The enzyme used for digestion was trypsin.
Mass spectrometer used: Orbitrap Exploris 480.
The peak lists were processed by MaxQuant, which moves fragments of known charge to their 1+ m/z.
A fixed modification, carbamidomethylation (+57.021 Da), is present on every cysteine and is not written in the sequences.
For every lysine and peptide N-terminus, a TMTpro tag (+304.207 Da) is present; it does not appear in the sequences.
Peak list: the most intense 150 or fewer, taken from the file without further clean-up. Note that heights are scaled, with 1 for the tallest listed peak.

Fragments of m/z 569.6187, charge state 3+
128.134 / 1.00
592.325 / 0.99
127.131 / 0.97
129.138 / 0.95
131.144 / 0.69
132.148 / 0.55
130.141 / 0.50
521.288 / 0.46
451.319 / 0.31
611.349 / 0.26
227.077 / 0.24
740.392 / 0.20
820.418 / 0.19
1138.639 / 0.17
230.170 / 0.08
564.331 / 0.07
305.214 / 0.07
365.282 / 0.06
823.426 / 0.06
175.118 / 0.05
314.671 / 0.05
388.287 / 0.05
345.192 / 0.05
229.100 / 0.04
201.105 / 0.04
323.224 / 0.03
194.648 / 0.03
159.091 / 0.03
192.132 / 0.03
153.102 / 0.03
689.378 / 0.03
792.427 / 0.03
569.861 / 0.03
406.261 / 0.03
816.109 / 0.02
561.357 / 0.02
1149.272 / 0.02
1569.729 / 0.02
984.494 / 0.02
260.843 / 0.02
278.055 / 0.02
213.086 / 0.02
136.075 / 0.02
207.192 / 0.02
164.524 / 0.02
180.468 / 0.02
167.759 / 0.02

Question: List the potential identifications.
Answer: TDAPMM[+15.9949]ECK
Probability: 98%

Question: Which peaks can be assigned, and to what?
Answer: 127.131 (reporter) | 128.134 (reporter) | 129.138 (reporter) | 130.141 (reporter) | 131.144 (reporter) | 132.148 (reporter) | 201.105 (int(PM-CO)) | 229.100 (int(PM)) | 305.214 (intact tag) | 406.261 (b1) | 451.319 (y1) | 521.288 (b2) | 564.331 (a3) | 592.325 (b3) | 611.349 (y2) | 689.378 (b4) | 740.392 (y3) | 792.427 (a5) | 820.418 (b5) | 823.426 (y4-CH4SO)

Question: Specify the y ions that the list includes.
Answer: y1, y2 and y3.

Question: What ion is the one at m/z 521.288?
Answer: The peak at m/z 521.288 is the ion b2, which here means the first 2 residues (TD), charge 1+.

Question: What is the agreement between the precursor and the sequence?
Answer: m/z (calc) = 569.6184; error = +0.5 ppm.